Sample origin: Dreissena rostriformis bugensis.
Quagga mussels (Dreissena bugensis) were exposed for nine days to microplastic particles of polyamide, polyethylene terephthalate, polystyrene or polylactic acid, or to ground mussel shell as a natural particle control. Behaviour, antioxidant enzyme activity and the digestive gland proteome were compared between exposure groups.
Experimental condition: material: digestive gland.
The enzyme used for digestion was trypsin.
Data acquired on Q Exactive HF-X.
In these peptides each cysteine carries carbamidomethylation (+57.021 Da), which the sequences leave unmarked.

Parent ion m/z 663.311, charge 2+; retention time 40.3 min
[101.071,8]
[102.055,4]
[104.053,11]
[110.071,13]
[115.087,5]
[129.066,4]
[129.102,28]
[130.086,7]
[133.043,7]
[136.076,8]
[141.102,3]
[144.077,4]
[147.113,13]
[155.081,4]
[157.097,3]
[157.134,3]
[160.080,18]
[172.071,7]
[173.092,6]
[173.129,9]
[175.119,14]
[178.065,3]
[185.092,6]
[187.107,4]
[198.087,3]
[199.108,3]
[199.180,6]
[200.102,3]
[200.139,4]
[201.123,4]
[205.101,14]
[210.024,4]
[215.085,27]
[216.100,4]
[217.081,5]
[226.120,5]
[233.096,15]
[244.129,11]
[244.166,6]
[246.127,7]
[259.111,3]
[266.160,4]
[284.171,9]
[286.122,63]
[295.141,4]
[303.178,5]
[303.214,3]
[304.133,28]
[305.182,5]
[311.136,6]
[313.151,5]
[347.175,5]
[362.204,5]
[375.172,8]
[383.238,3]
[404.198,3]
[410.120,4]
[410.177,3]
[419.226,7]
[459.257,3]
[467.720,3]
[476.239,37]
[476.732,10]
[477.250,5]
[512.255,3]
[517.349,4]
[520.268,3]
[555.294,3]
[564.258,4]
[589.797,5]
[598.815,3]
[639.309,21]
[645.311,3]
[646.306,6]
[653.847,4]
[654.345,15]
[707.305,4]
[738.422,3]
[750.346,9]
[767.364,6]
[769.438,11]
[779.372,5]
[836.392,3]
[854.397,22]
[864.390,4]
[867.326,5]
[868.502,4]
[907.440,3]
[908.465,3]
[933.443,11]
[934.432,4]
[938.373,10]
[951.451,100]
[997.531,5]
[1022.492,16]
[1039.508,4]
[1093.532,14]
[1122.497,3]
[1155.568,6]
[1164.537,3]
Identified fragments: {"y1": 147.113, "y3": 305.182, "y4": 362.204, "y5": 419.226, "y7": 639.309, "y8": 767.364, "y9": 854.397, "y10": 951.451, "y11": 1022.492, "y12": 1093.532, "b2": 233.096, "b3": 304.133, "b4": 375.172, "y1-H2O": 129.102, "y1-NH3": 130.086, "y8-NH3": 750.346, "y9-H2O": 836.392, "y10-H2O": 933.443, "y10-NH3": 934.432, "y10-NH3++": 467.720, "b2-H2O": 215.085, "b3-H2O": 286.122, "a2": 205.101, "a4": 347.175, "int TA-H2O": 155.081, "int PS-CO": 157.097, "int GGG": 172.071, "int TA": 173.092, "int PS": 185.092, "int SQ-H2O": 198.087, "int SQ": 216.100, "int TAA-H2O": 226.120, "int TAA": 244.129, "int PSQ-H2O": 295.141, "int PSQ": 313.151, "imm(Q)": 101.071, "imm(M)": 104.053, "imm(Y)": 136.076}
Sequence: MTAAPSQYGGGGTK
Est. probability: 99%
Formula: C55H88N16O20S; Share of listed intensity explained: 59%; Backbone bonds with an ion: 10 of 13; Source protein: Uncharacterized protein (DPMN_011430, A0A9D4S1W9); Position in protein: 139-152; Observed mass: 1324.607 Da